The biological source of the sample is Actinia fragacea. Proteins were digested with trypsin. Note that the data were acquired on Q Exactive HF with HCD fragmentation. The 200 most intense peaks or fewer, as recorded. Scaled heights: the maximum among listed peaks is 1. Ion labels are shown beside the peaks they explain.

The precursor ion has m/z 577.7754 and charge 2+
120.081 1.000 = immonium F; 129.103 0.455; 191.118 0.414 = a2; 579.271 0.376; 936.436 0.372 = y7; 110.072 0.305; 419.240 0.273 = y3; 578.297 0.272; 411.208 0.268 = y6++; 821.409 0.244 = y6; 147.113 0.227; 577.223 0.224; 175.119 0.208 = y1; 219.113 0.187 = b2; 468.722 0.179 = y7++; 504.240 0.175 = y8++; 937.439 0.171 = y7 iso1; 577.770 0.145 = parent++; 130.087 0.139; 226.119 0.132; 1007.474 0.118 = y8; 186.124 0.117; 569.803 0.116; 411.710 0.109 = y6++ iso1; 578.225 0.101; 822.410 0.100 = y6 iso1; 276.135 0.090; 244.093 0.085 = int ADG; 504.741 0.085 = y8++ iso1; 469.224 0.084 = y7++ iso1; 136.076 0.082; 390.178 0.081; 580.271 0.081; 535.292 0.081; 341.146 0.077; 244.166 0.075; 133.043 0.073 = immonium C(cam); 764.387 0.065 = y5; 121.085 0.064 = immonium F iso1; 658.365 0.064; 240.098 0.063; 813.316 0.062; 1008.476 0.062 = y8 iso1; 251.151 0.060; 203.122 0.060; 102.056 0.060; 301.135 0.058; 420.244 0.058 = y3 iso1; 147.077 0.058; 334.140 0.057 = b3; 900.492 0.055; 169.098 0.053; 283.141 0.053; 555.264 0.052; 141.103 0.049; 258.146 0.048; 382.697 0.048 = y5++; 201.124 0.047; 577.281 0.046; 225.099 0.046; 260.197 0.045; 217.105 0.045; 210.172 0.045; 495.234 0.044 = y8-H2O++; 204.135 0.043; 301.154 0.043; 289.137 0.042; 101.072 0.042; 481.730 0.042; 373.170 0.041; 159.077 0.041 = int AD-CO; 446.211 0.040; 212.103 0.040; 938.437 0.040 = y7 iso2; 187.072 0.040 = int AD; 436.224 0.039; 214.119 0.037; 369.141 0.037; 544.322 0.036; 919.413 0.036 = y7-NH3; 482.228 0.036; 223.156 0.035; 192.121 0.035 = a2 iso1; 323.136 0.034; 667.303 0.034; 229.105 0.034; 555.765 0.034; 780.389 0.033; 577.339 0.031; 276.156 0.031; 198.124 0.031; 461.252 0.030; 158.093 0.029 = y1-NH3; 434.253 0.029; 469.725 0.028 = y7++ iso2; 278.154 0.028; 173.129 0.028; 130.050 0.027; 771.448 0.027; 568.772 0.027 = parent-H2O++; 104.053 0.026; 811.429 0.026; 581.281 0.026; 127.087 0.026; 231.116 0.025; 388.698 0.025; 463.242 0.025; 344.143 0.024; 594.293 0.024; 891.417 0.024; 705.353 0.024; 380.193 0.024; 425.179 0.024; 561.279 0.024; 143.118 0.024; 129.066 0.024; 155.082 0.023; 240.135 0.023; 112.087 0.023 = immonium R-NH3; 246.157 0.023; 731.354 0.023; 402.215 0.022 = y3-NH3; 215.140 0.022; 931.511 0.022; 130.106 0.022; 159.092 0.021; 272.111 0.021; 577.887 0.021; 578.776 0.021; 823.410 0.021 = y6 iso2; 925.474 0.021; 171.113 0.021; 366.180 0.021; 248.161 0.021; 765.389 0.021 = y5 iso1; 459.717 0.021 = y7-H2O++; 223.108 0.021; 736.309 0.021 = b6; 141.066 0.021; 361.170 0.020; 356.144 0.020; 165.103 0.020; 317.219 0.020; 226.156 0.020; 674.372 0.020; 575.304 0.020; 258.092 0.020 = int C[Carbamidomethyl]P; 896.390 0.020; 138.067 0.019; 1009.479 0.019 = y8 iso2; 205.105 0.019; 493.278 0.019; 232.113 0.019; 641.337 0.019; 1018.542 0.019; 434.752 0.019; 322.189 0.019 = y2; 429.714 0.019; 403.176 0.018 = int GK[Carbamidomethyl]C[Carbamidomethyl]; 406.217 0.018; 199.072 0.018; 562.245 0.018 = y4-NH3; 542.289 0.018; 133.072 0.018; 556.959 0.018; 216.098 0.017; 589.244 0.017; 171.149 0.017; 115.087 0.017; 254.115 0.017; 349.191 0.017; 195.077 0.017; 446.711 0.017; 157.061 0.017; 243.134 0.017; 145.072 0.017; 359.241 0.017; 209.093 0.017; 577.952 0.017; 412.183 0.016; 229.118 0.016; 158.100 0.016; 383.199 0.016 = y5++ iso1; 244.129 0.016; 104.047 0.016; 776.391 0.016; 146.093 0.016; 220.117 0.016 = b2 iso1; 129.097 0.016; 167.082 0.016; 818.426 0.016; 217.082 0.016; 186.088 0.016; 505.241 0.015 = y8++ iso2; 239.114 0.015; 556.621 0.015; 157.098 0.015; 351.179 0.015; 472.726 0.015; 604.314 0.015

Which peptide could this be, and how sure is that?
FADGK[Carbamidomethyl]C[Carbamidomethyl]PFR [probable]

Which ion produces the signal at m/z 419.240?
The ion y3 accounts for m/z 419.240: the last 3 residues (PFR), charge 1+.

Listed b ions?
b2, b3 and b6.

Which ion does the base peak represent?
The signal at m/z 120.081 is annotated immonium F: the immonium ion of phenylalanine.